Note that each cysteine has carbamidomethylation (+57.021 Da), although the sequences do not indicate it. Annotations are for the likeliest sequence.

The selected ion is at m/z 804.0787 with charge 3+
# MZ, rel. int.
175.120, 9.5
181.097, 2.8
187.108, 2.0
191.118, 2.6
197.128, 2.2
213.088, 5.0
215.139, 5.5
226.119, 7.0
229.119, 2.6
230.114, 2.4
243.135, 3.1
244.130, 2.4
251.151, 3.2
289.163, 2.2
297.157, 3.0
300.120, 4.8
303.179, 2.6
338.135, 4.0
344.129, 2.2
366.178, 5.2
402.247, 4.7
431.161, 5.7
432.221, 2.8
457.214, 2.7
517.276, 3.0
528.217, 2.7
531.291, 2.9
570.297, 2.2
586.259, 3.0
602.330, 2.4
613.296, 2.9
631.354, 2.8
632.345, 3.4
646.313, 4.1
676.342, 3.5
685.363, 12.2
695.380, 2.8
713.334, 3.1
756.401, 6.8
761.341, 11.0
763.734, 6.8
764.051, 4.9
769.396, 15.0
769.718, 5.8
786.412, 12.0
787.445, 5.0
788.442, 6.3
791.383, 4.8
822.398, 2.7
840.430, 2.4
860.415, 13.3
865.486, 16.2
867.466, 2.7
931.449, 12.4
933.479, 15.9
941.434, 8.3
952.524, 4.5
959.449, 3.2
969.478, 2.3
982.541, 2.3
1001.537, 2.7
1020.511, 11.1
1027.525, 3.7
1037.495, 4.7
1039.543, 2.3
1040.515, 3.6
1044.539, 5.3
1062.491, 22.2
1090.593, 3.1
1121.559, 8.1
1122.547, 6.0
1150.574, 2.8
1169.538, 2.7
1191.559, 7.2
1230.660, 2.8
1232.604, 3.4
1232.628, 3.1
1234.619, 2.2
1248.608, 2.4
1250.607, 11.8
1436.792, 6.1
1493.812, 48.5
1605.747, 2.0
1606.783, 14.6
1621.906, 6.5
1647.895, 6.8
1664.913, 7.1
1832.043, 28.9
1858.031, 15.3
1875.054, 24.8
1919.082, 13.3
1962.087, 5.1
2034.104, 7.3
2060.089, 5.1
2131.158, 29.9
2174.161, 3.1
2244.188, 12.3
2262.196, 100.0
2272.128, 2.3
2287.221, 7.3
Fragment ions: 175.12 (y1); 303.18 (y2); 432.22 (y3); 646.31 (y5); 761.34 (y6); 860.42 (y7); 931.45 (y8); 1062.49 (y9); 695.38 (b6); 865.49 (b8); 1090.59 (b10); 1230.66 (b12-H2O)
Assignment: TTHILEVAPQASVMAVDVDEQR picked at isotope +1
Posterior probability: 85%
Other possibilities: none of these, 15%
PTMs: none | Molecular formula: C102H169N29O36S | Intensity explained: 13% | Bond coverage: 11 of 21 | Order taken from the database: T1-E6, V7-A8, P9-Q10, A11-V13, V18-D19

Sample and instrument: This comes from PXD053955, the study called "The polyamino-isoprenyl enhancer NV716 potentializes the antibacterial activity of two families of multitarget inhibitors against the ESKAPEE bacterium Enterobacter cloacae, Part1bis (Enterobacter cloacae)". Organism: Enterobacter cloacae. Experimental condition: strain: ATCC 23355; material: cell lysate; extract: streptavidin enrichment of click-labelled proteins. Protease used: trypsin. MS used: Q Exactive Plus. Charge deconvolution was applied to those fragments whose charge was readable.